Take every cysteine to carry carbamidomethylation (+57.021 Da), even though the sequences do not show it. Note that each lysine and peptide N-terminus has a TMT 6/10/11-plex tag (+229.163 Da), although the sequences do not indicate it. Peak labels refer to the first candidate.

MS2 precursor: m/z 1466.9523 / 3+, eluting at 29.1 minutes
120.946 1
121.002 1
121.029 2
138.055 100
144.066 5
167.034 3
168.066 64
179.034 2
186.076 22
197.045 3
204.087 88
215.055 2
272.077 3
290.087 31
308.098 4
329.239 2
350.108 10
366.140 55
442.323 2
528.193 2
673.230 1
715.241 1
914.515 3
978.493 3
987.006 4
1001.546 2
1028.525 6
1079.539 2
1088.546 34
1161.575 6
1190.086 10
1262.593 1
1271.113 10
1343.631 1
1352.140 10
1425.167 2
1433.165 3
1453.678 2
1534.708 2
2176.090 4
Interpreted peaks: b1 329.239; b2 442.323; b6 914.515; b7 1001.546; ox HexNAc fragment 138.055; ox HexNAc fragment 144.066; ox HexNAc-2H2O 168.066; ox HexNAc-H2O 186.076; ox HexNAc 204.087; ox NeuGc-H2O 290.087; ox NeuGc 308.098; ox HexHexNAc 366.140; ox Hex2HexNAc 528.193; Y0^2 987.006; Y1^2 1088.546; Y1+Fuc^2 1161.575; Y2^2 1190.086; Y3^2 1271.113; Y4^2 1352.140; Y5^2 1433.165; Y1 2176.090
Peptide call: VLTNQESPYQN[Glycan:HexNAc5Hex4Fuc1NeuGc2]HTGR selected as M+2 (90%)
Chemical formula: C173[13C]4H283N32[15N]O95
Matched intensity: 90%
Cleavages seen: 4 of 14
Protein: Complement C1q subcomponent subunit A (C1qa, P98086)
Location: 136-150
Species: Mus musculus
Precursor neutral mass: 4397.835 Da (M+2 peak)
Order not shown by the fragments: T3-E6, P8-R15

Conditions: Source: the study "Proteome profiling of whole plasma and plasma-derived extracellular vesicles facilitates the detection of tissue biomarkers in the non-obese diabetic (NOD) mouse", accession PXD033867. Sample organism: Mus musculus. Proteolysis: trypsin. Fragmentation was carried out by HCD, with Q Exactive HF as the instrument.